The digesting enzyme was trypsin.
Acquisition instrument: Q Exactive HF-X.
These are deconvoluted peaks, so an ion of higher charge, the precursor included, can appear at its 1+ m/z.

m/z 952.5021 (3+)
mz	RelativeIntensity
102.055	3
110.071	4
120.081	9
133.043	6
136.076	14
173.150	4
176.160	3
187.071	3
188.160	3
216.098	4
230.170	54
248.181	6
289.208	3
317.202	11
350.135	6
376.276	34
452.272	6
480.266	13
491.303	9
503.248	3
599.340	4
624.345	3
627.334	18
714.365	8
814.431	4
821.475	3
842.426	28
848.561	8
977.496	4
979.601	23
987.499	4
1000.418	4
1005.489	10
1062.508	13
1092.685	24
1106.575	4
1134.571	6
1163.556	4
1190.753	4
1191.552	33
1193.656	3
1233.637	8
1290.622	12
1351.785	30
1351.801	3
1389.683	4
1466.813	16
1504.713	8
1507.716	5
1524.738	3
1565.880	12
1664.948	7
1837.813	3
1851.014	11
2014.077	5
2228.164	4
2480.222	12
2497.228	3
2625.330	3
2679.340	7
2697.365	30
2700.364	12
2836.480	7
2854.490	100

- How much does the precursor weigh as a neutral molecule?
  It is 2854.484 Da, since (m/z − 1.00728) × 3 gives that value.

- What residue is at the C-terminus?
  The residue is lysine (K).

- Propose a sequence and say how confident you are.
  (+229.16)-SYFSQYGEVVDC(+57.02)VIMK(+229.16)DK(+229.16) (high, 99%)

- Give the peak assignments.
  102.06 imm(E)
120.08 imm(F)
133.04 imm(C(cam))
136.08 imm(Y)
187.07 GE internal
216.10 SQ internal
230.17 intact tag
289.21 a1
317.20 b1
350.14 YGE internal
376.28 y1
452.27 a2
480.27 b2
491.30 y2
599.34 a3
627.33 b3
714.37 b4
814.43 a5
842.43 b5
848.56 y3
977.50 a6
979.60 y4
1005.49 b6
1062.51 b7
1092.69 y5
1106.58 y15-NH3^2+
1163.56 a8
1191.55 b8
1290.62 b9
1351.79 y7
1389.68 b10
1466.81 y8
1504.71 b11
1565.88 y9
1664.95 y10
1851.01 y12
2014.08 y13
2480.22 b17

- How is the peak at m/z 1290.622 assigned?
  The peak at m/z 1290.622 is b9: the first 9 residues (SYFSQYGEV), charge 1+.

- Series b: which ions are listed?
  b1, b2, b3, b4, b5, b6, b7, b8, b9, b10, b11 and b17.

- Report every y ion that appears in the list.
  y1, y2, y3, y4, y5, y7, y8, y9, y10, y12 and y13.

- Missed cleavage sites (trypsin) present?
  1: after K16.